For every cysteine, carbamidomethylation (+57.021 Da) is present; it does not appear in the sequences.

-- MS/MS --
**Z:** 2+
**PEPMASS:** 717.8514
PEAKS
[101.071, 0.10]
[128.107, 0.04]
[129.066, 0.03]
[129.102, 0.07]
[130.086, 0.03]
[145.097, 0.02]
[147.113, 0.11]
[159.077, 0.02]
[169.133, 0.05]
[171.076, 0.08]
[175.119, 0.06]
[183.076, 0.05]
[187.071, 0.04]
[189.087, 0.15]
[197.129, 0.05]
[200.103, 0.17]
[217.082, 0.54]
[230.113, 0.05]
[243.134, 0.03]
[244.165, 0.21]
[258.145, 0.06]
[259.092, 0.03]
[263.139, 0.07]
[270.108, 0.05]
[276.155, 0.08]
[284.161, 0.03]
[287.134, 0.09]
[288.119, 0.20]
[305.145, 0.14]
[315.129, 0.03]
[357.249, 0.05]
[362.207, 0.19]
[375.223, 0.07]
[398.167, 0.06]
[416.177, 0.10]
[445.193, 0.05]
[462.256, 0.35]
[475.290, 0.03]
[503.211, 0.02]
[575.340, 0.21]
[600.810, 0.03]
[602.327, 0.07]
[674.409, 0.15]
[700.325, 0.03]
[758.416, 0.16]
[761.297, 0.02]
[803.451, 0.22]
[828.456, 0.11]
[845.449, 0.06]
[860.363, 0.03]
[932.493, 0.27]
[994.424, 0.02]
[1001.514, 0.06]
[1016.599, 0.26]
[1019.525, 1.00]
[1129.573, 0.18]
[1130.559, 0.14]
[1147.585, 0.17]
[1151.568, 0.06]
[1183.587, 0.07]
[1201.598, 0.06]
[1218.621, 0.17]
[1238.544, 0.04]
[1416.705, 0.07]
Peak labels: 147.113 [y1]; 276.155 [y2]; 375.223 [y3]; 462.256 [y4]; 575.340 [y5]; 674.409 [y6]; 803.451 [y7]; 932.493 [y8]; 1019.525 [y9]; 1147.585 [y10]; 1218.621 [y11]; 217.082 [b2]; 288.119 [b3]; 416.177 [b4]; 503.211 [b5]; 761.297 [b7]; 860.363 [b8]; 129.102 [y1-H2O]; 130.086 [y1-NH3]; 258.145 [y2-H2O]; 1001.514 [y9-H2O]; 1129.573 [y10-H2O]; 1130.559 [y10-NH3]; 1201.598 [y11-NH3]; 600.810 [y11-H2O^2+]; 270.108 [b3-H2O]; 398.167 [b4-H2O]; 189.087 [a2]; 159.077 [internal-DA-CO]; 187.071 [internal-DA]; 200.103 [internal-AQ]; 259.092 [internal-EE]; 287.134 [internal-AQS]; 315.129 [internal-DAQ]; 445.193 [internal-SEEV]; 101.071 [immonium Q]
Top candidate: TDAQSEEVISVEK
ID confidence: low
Other possibilities: TDAQSEEVLSVEK, low
Leucine and isoleucine cannot be told apart here.

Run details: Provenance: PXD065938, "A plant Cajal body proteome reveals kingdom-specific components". The sample was sourced from Nicotiana benthamiana. Experimental condition: material: leaf nuclear fractions and isolated Cajal bodies; extract: fluorescence-activated sorted nuclei and particles, crosslink reversed; method: label-free, Orbitrap Exploris 480, top20 HCD; pooled peak list. Protease: trypsin. Multiply charged fragments may be listed at their singly charged m/z, since the data were charge-deconvoluted.